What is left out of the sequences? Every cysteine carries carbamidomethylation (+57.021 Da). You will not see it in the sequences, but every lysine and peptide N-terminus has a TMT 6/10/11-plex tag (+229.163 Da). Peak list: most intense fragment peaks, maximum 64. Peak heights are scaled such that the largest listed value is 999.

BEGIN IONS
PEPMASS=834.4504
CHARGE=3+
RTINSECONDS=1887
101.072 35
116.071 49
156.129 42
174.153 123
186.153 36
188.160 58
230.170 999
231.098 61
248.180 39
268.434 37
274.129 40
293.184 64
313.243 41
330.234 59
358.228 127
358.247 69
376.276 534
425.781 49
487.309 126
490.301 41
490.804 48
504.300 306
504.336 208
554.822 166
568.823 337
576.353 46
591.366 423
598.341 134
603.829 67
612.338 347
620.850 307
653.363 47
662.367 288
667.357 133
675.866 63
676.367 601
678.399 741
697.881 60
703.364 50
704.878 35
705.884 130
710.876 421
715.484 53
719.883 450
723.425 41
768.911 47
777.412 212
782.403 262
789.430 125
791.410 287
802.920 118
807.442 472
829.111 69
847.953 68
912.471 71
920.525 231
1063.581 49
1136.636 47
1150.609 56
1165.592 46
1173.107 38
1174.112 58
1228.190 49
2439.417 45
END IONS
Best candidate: QKYEESQSE(me)LESSQK
How sure: 90%
Mods: methylation on E9; Molecular formula: C99[13C]12H180N23[15N]3O38; Theoretical neutral mass: 2500.3265 Da; Intensity explained: 74%; Cleavages seen: 13 of 14; Measured neutral mass: 2500.329 Da; Order taken from the database: Y3-E4
Peak labels: 376.28 [y1], 504.34 [y2], 591.37 [y3], 678.40 [y4], 807.44 [y5], 920.53 [y6], 1063.58 [y7], 1150.61 [y8], 358.23 [b1], 715.48 [b2], 358.25 [b2++], 504.30 [b4++], 1136.64 [b5], 568.82 [b5++], 612.34 [b6++], 676.37 [b7++], 719.88 [b8++], 791.41 [b9++], 847.95 [b10++], 912.47 [b11++], 487.31 [y2-NH3], 789.43 [y5-H2O], 603.83 [b6-NH3++], 667.36 [b7-H2O++], 710.88 [b8-H2O++], 782.40 [b9-H2O++], 330.23 [a1], 231.10 [internal-SE(me)], 101.07 [Q immonium], 230.17 [intact tag]

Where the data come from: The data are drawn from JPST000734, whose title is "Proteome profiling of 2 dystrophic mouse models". Source organism: Mus musculus. Experimental condition: strain: C57BL/6 background; material: tibialis anterior muscle; health: mixed: healthy and Duchenne muscular dystrophy models; multiplexed genotypes: wild type, mdx, mdx52 (3 mice each); fraction: IEF fraction 71. The protease here was trypsin. The spectra come from Q Exactive, and fragmentation was by HCD.